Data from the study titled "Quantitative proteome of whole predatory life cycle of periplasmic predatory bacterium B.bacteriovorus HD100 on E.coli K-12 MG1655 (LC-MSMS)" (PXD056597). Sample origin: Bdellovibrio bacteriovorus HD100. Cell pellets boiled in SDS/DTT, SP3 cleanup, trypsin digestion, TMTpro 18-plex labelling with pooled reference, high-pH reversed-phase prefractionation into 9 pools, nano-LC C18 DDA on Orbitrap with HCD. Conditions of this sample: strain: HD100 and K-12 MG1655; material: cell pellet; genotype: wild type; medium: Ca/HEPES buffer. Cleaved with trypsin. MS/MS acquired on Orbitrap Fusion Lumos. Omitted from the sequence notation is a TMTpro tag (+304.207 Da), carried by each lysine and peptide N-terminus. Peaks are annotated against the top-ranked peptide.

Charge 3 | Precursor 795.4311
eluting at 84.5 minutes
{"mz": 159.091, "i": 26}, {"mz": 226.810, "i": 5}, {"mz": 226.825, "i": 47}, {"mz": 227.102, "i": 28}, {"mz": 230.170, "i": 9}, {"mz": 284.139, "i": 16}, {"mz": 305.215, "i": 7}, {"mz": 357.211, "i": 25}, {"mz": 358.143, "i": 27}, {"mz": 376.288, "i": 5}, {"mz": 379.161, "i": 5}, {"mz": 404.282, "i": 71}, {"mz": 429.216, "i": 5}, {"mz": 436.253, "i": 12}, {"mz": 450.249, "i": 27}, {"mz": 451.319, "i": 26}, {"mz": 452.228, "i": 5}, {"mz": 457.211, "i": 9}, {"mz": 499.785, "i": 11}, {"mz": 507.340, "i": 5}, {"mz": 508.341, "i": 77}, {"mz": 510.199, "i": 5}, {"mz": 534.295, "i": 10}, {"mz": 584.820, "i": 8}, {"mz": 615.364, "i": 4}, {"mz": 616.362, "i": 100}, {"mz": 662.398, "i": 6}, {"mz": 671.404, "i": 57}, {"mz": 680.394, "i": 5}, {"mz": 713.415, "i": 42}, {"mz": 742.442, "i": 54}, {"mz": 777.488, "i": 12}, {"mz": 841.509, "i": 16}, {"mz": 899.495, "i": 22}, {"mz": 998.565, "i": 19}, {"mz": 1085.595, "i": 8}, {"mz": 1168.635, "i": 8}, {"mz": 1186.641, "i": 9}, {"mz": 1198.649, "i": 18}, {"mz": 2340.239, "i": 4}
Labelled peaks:
159.091,immonium W
227.102,internal-PE
284.139,internal-PW
305.215,tag ion
358.143,internal-PEM
376.288,a(1)
404.282,b(1)
451.319,y(1)
457.211,internal-PEMV
508.341,y(2)
616.362,b(3)
671.404,y(3)
713.415,b(4)
742.442,y(4)
841.509,y(5)
899.495,b(5)
998.565,b(6)
1085.595,b(7)
1168.635,b(8)-H2O
1186.641,b(8)
1198.649,y(8)
Possible sequences:
- VPDPWVSTPEMVAYGK: 0.99
Mods: only the fixed ones
Monoisotopic mass: 2383.2743 Da
Precursor mass error: -1.2 ppm
Explained intensity: 76%
Backbone bonds with an ion: 12 of 15
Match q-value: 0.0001
Organism: Bdellovibrio bacteriovorus